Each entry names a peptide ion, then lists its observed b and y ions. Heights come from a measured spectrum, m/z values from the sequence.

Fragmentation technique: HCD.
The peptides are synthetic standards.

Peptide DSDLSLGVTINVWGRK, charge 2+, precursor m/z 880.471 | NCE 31
147.113 5 y1
203.066 11 b2
318.093 100 b3
360.235 26 y3
431.177 20 b4
518.209 34 b5
546.315 38 y4
565.327 3 y10++
621.870 8 y11++
631.293 8 b6
665.385 8 y12++
688.315 11 b7
759.426 29 y6
787.383 3 b8
872.510 31 y7
973.558 65 y8
1072.626 17 y9
1129.648 63 y10
1242.732 23 y11
1329.764 15 y12

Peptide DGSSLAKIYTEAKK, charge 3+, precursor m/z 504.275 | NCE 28
147.113 14 y1
173.056 25 b2
260.088 12 b3
275.208 3 y2
288.671 4 y5++
346.245 5 y3
370.203 11 y6++
475.287 14 y4
490.792 13 y8++
526.311 46 y9++
576.335 34 y5
582.853 39 y10++
626.369 100 y11++
659.336 4 b7
669.885 70 y12++
698.396 31 y13++
739.398 38 y6
772.420 16 b8
852.483 20 y7

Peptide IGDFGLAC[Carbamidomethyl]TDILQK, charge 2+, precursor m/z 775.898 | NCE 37
147.113 17 y1
171.113 29 b2
275.171 30 y2
286.140 100 b3
388.255 57 y3
433.208 6 b4
439.226 2 y7++
490.230 26 b5
501.340 29 y4
616.366 14 y5
717.414 16 y6
877.445 28 y7
948.482 40 y8
1050.456 4 b10
1061.566 8 y9
1118.587 19 y10
1265.656 3 y11
1437.704 3 y13

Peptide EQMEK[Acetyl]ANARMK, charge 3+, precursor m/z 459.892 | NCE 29
147.113 46 y1
258.108 5 b2
310.171 11 y5++
345.689 29 y6++
430.742 76 y7++
434.254 9 y3
495.263 53 y8++
505.292 19 y4
560.784 100 y9++
619.334 36 y5
690.372 52 y6
860.477 16 y7

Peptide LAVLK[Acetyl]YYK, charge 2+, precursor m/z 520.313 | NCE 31
147.113 11 y1
185.128 86 b2
284.197 34 b3
310.176 16 y2
378.718 5 y5++
397.281 2 b4
428.252 11 y6++
447.260 12 b7++
473.239 35 y3
567.386 1 b5
643.345 61 y4
756.429 83 y5
855.497 100 y6
926.535 55 y7

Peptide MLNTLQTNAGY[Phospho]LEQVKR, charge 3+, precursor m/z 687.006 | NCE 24
175.119 6 y1
245.132 21 b2
359.175 7 b3
460.222 9 b4
536.763 2 y8++
572.282 2 y9++
573.307 8 b5
629.303 9 y10++
659.383 2 y5
679.827 32 y11++
743.856 20 y12++
800.398 37 y13++
850.922 43 y14++
907.943 100 y15++
964.485 12 y16++
1072.519 5 y8

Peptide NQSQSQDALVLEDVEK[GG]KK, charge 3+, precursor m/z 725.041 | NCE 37
147.113 14 y1
243.109 69 b2
275.208 25 y2
330.141 14 b3
373.232 5 y5++
430.745 5 y6++
458.199 4 b4
495.267 8 y7++
517.346 75 y3
545.231 7 b5
551.809 11 y8++
601.343 9 y9++
646.388 48 y4
657.885 4 y10++
745.457 49 y5
750.917 3 y12++
788.317 7 b7
859.354 10 b8
860.484 57 y6
989.526 66 y7
1102.610 100 y8
1201.679 53 y9
1314.763 15 y10
1385.800 9 y11
1500.827 9 y12

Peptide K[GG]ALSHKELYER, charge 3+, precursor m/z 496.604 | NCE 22
175.119 13 y1
314.182 21 b2
326.182 7 b5++
390.230 100 b6++
419.227 61 y6++
427.266 19 b3
454.751 45 b7++
467.225 26 y3
487.756 23 y7++
511.293 33 b8++
531.272 36 y8++
580.309 43 y4
587.814 90 y9++
592.825 7 b9++
623.333 51 y10++
651.357 27 b5
657.346 28 b10++
709.352 73 y5
837.446 10 y6

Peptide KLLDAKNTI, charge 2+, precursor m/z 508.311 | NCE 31
132.102 48 y1
233.150 45 y2
242.186 29 b2
355.270 26 b3
442.764 35 b8++
470.297 29 b4
475.287 26 y4
546.325 42 y5
661.352 42 y6
669.429 32 b6
774.436 100 y7
887.520 58 y8

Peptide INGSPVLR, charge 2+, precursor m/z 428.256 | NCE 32
175.119 16 y1
228.134 12 b2
242.666 11 y4++
285.156 6 b3
288.203 5 y2
387.271 5 y3
484.324 73 y4
571.356 12 y5
628.378 82 y6
742.421 100 y7

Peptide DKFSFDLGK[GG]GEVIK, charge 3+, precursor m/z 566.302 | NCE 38
147.113 74 y1
244.129 33 b2
260.197 48 y2
313.153 4 b5++
359.265 20 y3
370.666 2 b6++
391.198 38 b3
394.237 17 y6++
422.748 5 y7++
478.230 19 b4
479.290 5 y8++
488.308 8 y4
536.803 1 y9++
545.329 100 y5
605.299 1 b10++
625.298 19 b5
653.854 2 y11++
740.325 39 b6
787.467 38 y6
844.489 65 y7
853.409 7 b7
910.430 4 b8
957.573 14 y8
1072.600 11 y9
1219.668 4 y10
1306.700 2 y11